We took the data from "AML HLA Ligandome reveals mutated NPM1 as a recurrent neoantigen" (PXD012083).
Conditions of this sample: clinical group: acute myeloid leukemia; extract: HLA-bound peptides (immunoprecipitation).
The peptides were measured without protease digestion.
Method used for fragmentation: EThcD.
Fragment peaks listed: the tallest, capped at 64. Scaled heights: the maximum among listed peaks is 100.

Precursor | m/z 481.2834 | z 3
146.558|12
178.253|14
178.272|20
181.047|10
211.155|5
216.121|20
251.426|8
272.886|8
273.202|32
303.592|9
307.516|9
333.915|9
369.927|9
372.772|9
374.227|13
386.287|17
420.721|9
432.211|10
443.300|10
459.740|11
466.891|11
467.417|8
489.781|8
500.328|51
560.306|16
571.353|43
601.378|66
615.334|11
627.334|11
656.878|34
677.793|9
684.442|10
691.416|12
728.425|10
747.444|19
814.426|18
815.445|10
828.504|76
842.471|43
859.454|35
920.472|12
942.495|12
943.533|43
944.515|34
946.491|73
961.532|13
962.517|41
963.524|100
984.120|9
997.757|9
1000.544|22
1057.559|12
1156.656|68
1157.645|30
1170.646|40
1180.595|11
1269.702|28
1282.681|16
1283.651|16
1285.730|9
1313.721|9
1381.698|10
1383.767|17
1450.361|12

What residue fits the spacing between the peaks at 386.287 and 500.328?
Gap: 114.041 | Match: asparagine (N) | Residue mass: 114.043

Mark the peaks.
y11+ 1285.730, z3+ 443.300, z5+ 615.334, z6+ 728.425, z7+ 842.471, z9+ 1057.559, z10+ 1170.646, z11+ 1269.702, c2+ 273.202, c3+ 386.287, c4+ 500.328, c5+ 601.378, c7+ 828.504, c8+ 943.533, c9+ 1000.544, c10+ 1156.656, c11++ 656.878, y8-NH3+ 942.495

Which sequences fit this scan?
RVLNTNIDGRRK 0.99

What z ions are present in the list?
z3, z5, z6, z7, z9, z10 and z11.

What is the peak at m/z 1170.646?
m/z 1170.646 = z10+; the last 10 residues (LNTNIDGRRK), charge 1+.